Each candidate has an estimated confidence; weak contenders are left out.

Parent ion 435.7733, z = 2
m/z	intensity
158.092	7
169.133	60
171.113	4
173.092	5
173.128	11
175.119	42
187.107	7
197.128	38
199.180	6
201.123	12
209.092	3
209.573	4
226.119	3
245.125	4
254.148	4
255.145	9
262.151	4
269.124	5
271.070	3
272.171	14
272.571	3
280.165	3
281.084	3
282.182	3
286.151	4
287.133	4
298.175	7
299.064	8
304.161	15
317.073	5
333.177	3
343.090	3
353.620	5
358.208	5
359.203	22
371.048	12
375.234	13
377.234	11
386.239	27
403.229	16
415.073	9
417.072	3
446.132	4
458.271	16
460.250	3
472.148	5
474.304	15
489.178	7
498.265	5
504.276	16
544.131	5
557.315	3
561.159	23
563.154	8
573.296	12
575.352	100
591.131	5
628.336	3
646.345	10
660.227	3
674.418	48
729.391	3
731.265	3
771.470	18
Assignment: VPVTVLSR
How sure: 0.99
PTMs: none
Elemental formula: C39H71N11O11
Theoretical neutral mass: 869.5335 Da
Intensity explained: 57%
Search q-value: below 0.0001
Species: Ruegeria pomeroyi
Neutral mass: 869.532 Da
Annotated peaks: 575.352 [y5]; 169.133 [a2]; 674.418 [y6]; 175.119 [y1]; 197.128 [b2]; 386.239 [y7^2+]; 771.470 [y7]; 474.304 [y4]; 375.234 [y3]; 201.123 [int VT]; 377.234 [y7-H2O^2+]; 173.128 [int VT-CO]; 158.092 [y1-NH3]; 298.175 [int PVT]; 358.208 [y3-NH3]; 245.125 [y2-NH3]; 262.151 [y2]; 280.165 [int PVT-H2O]

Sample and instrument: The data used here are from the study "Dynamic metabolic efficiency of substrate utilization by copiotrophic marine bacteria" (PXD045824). Species listed for the study: Alteromonas macleodii and Ruegeria pomeroyi DSS-3. The protein sample was treated with trypsin for digestion. Source instrument: Orbitrap Fusion.